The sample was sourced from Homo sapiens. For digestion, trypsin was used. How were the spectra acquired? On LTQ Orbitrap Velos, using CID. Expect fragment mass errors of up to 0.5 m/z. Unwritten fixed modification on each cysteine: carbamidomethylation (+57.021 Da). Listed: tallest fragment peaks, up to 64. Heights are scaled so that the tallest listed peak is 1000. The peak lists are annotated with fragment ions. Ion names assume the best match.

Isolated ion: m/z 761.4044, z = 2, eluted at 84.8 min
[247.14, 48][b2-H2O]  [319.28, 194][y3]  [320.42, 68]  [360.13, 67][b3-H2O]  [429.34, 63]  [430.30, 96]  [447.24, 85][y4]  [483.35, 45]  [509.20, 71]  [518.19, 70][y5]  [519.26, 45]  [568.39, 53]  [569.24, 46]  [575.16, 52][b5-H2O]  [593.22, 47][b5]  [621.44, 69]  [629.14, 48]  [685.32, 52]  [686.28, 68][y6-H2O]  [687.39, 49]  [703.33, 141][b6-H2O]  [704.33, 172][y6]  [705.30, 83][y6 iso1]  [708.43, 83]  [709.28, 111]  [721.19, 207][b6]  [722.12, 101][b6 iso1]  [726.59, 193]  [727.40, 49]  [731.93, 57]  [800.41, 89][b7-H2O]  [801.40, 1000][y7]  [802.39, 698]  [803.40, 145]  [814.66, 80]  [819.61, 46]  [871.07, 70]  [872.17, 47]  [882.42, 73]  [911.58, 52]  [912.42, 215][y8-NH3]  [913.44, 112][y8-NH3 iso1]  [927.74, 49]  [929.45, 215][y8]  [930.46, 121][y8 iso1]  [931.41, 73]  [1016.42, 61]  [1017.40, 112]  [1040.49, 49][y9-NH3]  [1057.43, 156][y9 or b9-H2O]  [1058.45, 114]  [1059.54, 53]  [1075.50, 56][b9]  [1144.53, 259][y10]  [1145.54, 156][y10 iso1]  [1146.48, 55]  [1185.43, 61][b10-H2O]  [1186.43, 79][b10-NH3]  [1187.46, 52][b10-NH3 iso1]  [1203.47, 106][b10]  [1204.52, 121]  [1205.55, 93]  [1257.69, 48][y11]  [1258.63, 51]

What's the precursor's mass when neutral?
In daltons, 1520.794, from (m/z − 1.00728) × 2.

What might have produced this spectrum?
YTLSQQPWAQPAK(+4.03) - almost certain

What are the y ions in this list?
y3, y4, y5, y6, y7, y8, y10 and y11.

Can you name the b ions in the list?
b5, b6, b9 and b10.

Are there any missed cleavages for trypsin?
The peptide contains none.